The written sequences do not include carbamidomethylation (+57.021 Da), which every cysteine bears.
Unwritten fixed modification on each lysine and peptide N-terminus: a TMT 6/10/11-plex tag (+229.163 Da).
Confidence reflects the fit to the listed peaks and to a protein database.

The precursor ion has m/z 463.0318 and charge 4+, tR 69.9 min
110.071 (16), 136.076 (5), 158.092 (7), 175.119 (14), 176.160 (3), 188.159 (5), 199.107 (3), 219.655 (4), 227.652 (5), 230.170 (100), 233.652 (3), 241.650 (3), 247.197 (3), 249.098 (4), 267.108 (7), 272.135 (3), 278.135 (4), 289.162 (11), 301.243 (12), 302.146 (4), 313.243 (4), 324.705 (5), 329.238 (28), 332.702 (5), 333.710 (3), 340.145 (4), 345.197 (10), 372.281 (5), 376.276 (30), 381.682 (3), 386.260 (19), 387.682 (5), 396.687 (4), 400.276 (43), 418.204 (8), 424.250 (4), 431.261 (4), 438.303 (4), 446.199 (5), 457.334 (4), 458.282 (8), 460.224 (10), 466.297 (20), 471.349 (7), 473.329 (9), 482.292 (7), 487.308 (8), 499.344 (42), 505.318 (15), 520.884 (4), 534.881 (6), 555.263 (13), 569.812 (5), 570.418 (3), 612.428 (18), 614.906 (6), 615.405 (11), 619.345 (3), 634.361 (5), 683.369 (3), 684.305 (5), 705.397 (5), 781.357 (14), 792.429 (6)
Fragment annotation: [(175.119, "y(1) +R"), (289.162, "y(2) +N"), (418.204, "y(3) +E"), (555.263, "y(4) +H"), (278.135, "y(4)^2"), (684.305, "y(5) +E"), (781.357, "y(6) +P"), (569.812, "y(7)^2 +K"), (619.345, "y(8)^2 +V"), (329.238, "b(1) +V"), (400.276, "b(2) +A"), (499.344, "b(3) +V"), (612.428, "b(4) +L"), (534.881, "b(6)^2 +VK"), (158.092, "y(1)-17"), (272.135, "y(2)-17"), (301.243, "a(1)"), (372.281, "a(2)"), (471.349, "a(3)"), (249.098, "int(EH-18)"), (267.108, "int(EH)"), (457.334, "int(VK)"), (570.418, "int(LVK)"), (110.071, "imm. H"), (230.170, "tag ion")]
Sequence: VAVLVKPEHENR, firm
Explained intensity: 59%; Bonds covered: 11 of 11; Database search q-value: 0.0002

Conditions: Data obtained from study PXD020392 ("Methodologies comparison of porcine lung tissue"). Species of origin: Sus scrofa domesticus. Enzymatic digestion was performed using trypsin. Fragmentation by HCD; spectra measured on Orbitrap Fusion Lumos.